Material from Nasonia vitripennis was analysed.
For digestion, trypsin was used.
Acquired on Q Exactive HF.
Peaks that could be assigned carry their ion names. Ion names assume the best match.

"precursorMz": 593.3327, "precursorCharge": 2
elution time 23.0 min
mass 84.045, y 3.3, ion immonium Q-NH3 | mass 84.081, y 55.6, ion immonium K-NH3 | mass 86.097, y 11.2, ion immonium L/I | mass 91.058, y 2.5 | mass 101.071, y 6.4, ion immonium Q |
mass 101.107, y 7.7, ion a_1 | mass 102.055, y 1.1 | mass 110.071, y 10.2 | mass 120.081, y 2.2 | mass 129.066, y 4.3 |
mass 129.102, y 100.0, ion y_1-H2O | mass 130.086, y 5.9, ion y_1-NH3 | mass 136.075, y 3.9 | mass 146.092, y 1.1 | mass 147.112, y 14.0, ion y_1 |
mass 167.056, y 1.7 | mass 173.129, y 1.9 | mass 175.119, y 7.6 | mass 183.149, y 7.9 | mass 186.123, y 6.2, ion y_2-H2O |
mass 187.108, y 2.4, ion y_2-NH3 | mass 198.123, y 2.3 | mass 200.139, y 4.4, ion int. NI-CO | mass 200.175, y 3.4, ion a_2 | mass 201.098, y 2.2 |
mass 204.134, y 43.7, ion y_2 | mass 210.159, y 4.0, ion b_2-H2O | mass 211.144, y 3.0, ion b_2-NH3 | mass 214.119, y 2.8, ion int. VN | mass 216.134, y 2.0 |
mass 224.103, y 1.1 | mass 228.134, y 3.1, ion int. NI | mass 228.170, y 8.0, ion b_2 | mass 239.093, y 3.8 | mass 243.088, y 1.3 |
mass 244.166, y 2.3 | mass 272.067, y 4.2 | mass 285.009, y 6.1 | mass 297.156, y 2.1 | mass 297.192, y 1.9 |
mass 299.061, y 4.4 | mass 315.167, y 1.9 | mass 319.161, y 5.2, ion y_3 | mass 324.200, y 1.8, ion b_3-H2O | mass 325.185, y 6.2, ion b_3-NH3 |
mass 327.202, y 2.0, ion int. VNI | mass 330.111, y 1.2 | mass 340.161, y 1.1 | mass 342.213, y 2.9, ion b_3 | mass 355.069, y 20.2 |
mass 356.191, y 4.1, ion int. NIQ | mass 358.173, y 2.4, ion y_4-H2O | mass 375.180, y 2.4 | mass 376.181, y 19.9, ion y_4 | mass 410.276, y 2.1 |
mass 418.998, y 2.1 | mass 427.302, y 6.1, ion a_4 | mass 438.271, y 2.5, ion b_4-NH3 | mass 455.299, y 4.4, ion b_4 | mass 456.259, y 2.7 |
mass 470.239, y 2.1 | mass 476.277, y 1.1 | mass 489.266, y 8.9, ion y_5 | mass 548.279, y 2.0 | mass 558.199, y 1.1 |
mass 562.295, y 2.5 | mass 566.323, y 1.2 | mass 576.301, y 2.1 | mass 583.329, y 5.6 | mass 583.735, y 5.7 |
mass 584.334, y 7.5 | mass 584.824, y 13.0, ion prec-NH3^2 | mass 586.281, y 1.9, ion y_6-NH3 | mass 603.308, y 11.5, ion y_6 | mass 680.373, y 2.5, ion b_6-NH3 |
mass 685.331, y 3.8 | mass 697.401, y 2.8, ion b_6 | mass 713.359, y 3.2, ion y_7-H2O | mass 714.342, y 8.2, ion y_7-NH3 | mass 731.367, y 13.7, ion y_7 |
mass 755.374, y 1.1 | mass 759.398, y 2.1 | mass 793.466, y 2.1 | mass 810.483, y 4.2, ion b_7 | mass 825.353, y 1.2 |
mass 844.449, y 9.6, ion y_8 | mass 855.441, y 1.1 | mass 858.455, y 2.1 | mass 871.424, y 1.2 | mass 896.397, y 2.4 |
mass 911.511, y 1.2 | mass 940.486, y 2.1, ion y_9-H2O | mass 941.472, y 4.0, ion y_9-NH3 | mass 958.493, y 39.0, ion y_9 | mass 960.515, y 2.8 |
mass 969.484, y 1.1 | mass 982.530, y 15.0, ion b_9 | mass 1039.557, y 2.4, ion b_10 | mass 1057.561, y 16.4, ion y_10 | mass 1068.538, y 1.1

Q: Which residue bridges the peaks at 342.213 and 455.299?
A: That is a gap of 113.086, so it matches leucine or isoleucine (L/I) (residue mass 113.084).

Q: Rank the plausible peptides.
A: KVNIQNIGDGK
Probability correct: 0.99

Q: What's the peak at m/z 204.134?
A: That peak, m/z 204.134, is y_2: the last 2 residues (GK), charge 1+.